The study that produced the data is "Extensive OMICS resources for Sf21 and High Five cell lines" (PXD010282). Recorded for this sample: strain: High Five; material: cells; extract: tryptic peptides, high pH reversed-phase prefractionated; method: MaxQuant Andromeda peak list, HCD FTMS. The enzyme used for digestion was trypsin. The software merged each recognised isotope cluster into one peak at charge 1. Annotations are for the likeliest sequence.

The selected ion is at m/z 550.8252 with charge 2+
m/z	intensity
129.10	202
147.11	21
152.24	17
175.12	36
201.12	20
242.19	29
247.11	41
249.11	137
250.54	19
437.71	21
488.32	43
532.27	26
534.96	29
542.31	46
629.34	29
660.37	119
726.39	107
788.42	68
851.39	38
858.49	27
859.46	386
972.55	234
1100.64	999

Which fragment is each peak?
175.12 (y1 +R) | 488.32 (y4 +SLL) | 660.37 (y6 +GD) | 788.42 (y7 +Q) | 859.46 (y8 +A) | 972.55 (y9 +L) | 242.19 (b2 +KL) | 542.31 (parent-NH3(2+))

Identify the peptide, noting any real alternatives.
KLAQGDSLLR
Confidence in the match: 99%

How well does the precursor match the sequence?
m/z (calc) = 550.8248; error = +0.8 ppm.

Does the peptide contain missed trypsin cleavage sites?
1, C-terminal to K1.

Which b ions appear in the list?
b2.